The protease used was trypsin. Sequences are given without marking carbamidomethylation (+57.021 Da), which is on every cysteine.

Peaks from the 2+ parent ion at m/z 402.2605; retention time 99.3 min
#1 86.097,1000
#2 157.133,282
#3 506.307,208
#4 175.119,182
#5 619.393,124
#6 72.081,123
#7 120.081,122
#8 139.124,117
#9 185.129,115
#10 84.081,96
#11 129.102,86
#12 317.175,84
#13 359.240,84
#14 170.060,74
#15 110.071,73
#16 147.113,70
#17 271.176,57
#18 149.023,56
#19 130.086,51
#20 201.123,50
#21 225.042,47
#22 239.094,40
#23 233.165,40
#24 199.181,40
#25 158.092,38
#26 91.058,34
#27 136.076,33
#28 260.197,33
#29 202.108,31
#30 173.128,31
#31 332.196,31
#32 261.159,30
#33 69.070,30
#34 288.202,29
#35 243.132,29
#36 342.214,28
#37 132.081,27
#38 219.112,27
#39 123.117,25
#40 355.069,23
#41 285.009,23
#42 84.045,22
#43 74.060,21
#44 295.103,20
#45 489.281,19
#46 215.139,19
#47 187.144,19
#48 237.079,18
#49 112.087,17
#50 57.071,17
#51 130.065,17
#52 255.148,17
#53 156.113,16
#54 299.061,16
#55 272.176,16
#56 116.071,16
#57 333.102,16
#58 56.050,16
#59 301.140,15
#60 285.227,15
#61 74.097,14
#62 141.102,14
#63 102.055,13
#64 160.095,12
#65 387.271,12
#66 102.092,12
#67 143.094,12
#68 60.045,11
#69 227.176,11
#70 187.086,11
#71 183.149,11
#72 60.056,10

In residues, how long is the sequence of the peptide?
It contains 7 residues.

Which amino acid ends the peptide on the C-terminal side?
It is arginine (R).

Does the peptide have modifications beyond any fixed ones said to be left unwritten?
Negative.

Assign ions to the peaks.
175.12 is y1, 288.20 is y2, 359.24 is y3, 506.31 is y4, 619.39 is y5, 185.13 is b2, 158.09 is y1-NH3, 271.18 is y2-NH3, 342.21 is y3-NH3, 489.28 is y4-NH3, 157.13 is a2, 199.18 is int. LI-CO, 219.11 is int. FA, 227.18 is int. LI, 233.17 is int. IF-CO, 261.16 is int. IF, 332.20 is int. IFA, 86.10 is imm(L/I), 112.09 is imm(R-NH3), 120.08 is imm(F)

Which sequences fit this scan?
ALIFALR (95%)

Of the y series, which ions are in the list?
y1, y2, y3, y4 and y5.

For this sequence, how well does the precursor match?
The theoretical m/z is 402.2605, which gives an error of -0.1 ppm.